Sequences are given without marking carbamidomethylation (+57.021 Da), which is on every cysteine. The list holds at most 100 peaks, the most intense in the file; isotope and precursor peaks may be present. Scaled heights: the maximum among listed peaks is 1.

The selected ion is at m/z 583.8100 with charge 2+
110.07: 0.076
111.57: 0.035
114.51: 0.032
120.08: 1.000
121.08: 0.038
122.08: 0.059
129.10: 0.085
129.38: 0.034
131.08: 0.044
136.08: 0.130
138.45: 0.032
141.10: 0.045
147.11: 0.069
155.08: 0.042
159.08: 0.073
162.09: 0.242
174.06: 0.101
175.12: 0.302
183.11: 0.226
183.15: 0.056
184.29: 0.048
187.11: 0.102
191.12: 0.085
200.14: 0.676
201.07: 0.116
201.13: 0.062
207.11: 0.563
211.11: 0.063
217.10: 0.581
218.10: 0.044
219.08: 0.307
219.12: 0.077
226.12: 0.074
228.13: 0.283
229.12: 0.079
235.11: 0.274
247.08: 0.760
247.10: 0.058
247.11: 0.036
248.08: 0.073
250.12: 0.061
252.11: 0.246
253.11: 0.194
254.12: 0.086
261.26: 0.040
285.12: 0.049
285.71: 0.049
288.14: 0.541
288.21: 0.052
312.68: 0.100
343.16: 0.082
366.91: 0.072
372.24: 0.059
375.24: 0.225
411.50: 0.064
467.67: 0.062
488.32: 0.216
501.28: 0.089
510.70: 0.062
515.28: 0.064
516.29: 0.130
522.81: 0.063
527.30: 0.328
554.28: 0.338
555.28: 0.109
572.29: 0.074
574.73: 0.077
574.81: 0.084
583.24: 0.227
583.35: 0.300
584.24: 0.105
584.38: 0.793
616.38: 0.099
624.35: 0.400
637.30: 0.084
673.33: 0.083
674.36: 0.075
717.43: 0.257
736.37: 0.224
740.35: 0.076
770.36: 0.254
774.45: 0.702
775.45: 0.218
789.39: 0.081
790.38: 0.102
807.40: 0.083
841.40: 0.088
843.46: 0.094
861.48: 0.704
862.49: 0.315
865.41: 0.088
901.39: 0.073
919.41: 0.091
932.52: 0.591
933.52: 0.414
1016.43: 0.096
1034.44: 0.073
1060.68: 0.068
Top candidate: FSASGTQLSLR, probability 90%
Theoretical neutral mass: 1165.6091 Da
Matched intensity: 44%
Cleavages seen: 9 of 10
Precursor neutral mass: 1165.605 Da
Fragment matches: 175.12 (y1), 288.21 (y2), 375.24 (y3), 488.32 (y4), 616.38 (y5), 717.43 (y6), 774.45 (y7), 861.48 (y8), 932.52 (y9), 235.11 (b2), 501.28 (y10-H2O++), 217.10 (b2-H2O), 288.14 (b3-H2O), 207.11 (a2), 574.81 (parent-H2O++), 131.08 (internal SA-CO), 159.08 (internal SA), 183.11 (internal LS-H2O), 201.13 (internal LS), 120.08 (Imm-F), 121.08 (Imm-F isotope), 218.10 (b2-H2O isotope), 775.45 (y7 isotope), 862.49 (y8 isotope), 933.52 (y9 isotope)

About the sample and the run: The biological source of the sample is Homo sapiens. Fragmentation by HCD.